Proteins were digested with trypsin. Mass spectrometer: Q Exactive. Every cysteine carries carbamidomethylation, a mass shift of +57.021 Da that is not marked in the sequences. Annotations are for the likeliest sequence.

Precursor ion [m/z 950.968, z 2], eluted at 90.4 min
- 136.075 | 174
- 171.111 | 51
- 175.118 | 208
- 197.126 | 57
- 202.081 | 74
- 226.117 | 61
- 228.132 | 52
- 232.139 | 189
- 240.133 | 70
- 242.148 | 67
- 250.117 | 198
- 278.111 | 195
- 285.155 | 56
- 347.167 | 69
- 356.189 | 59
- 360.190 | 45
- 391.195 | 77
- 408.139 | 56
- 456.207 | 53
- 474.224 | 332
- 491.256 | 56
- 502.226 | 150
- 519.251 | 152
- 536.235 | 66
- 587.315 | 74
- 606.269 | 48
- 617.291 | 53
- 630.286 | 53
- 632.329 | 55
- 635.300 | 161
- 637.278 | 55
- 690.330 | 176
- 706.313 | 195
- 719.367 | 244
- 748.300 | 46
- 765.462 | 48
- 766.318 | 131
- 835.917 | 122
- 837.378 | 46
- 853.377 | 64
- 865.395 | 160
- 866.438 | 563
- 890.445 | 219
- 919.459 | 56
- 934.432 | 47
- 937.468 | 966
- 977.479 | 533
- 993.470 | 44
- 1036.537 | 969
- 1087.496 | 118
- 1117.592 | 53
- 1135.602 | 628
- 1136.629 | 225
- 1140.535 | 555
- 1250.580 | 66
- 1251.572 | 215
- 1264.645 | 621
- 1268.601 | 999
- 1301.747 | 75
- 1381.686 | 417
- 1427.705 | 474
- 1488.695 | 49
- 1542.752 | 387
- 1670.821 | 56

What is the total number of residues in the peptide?
It has 16 residues.

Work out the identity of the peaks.
136.08 imm Y | 171.11 int(VA) | 175.12 y1 | 202.08 int(SN) | 408.14 int(DYE) | 456.21 b4-H2O | 474.22 b4 | 536.24 int(EKDY) | 632.33 y5 | 635.30 b11(2+) | 637.28 b5 | 719.37 y6 | 748.30 b6-H2O | 766.32 b6 | 835.92 y14(2+) | 865.40 b7 | 866.44 y7 | 919.46 y8-H2O | 937.47 y8 | 1036.54 y9 | 1117.59 y10-H2O | 1135.60 y10 | 1251.57 b11-H2O | 1264.65 y11 | 1427.71 y12 | 1542.75 y13 | 1670.82 y14

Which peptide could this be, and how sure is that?
TEKDYEVVAFSNELTR [secure, 99%]